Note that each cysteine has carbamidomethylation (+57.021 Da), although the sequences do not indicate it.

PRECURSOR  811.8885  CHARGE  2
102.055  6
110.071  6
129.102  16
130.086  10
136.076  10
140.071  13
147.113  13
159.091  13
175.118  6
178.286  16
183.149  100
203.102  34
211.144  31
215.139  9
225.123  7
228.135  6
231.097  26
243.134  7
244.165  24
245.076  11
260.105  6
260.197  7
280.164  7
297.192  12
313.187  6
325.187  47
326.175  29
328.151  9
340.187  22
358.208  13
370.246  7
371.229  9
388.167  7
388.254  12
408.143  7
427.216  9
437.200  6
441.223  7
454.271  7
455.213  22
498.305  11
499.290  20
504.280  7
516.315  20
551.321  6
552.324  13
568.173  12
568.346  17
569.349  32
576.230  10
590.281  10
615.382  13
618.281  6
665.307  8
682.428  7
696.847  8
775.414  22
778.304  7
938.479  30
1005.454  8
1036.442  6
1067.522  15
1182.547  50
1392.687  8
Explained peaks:
147.11,y1 +K
260.20,y2 +L
388.25,y3 +Q
516.32,y4 +Q
615.38,y5 +V
775.41,y6 +C
938.48,y7 +Y
1067.52,y8 +E
1182.55,y9 +D
1392.69,y11 +PI
696.85,y11++
231.10,b2 +TE
328.15,b3 +P
129.10,y1-H2O
130.09,y1-NH3
370.25,y3-H2O
371.23,y3-NH3
498.31,y4-H2O
499.29,y4-NH3
203.10,a2
340.19,int(EPI)
388.17,int(CVQ)
408.14,int(DEY)
455.21,int(EPID)
568.17,int(DEYC)
618.28,int(PIDEY)
778.30,int(PIDEYC)
102.06,immonium E
136.08,immonium Y
Call: TEPIDEYCVQQLK
Estimated probability: 99%
Modified residues: only the fixed ones
Molecular formula: C70H111N17O25S
Theoretical neutral mass: 1621.7658 Da
Mass error: -2.0 ppm
Explained intensity: 46%
Backbone bonds with an ion: 11 of 12
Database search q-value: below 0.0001
Neutral mass: 1621.762 Da
Stretches of unproven order: T1-E2

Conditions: Organism(s): Homo sapiens. Experimental condition: material: conditioned medium; strain: follower subpopulation. Enzyme: trypsin. The measurements used Thermo Orbitrap Fusion Lumos Tribrid as the mass spectrometer and HCD for fragmentation.